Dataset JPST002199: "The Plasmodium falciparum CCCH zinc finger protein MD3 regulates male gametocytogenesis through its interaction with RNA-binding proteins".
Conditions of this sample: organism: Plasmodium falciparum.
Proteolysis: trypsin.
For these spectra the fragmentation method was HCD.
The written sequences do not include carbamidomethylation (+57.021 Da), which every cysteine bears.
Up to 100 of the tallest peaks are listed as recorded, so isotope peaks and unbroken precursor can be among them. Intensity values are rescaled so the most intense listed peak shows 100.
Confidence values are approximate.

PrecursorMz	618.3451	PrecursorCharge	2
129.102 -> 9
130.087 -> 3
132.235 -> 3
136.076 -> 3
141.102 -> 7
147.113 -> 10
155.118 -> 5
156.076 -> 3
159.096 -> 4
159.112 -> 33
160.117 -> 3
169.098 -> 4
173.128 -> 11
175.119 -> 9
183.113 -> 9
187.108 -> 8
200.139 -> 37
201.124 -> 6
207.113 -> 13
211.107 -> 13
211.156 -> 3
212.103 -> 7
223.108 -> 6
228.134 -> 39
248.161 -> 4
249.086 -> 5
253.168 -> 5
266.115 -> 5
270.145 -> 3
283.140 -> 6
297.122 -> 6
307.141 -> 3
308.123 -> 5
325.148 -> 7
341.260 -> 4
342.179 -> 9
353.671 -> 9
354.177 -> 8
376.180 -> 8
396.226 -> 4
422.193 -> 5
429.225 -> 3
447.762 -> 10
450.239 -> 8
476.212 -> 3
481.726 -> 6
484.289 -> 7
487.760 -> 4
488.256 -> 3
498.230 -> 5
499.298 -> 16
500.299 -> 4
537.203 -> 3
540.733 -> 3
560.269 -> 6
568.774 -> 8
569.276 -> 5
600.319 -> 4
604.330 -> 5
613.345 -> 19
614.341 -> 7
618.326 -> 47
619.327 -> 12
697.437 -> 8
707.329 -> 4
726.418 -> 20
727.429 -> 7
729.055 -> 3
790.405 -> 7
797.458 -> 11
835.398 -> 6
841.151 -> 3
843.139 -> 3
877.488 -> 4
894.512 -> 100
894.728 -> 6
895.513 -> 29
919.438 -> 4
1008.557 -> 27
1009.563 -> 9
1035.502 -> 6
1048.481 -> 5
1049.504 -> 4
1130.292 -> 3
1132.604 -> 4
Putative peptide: NLNPAINPNIR [99%]
PTMs: none
Monoisotopic mass: 1234.6782 Da
Error: -2.1 ppm
Intensity explained: 49%
Cleavages seen: 7 of 10
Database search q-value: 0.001
Residues the ladder does not order: N1-L2, P8-I10
Peak labels: 175.119 y1 +R, 499.298 y4 +PNI, 613.345 y5 +N, 726.418 y6 +I, 797.458 y7 +A, 894.512 y8 +P, 447.762 y8++, 1008.557 y9 +N, 228.134 b2 +NL, 342.179 b3 +N, 877.488 y8-NH3, 211.107 b2-NH3, 325.148 b3-NH3, 200.139 a2, 141.102 internal PA-CO, 169.098 internal PA, 212.103 internal NP, 283.140 internal NPA, 396.226 internal LNPA, 500.299 y4 iso1, 895.513 y8 iso1, 1009.563 y9 iso1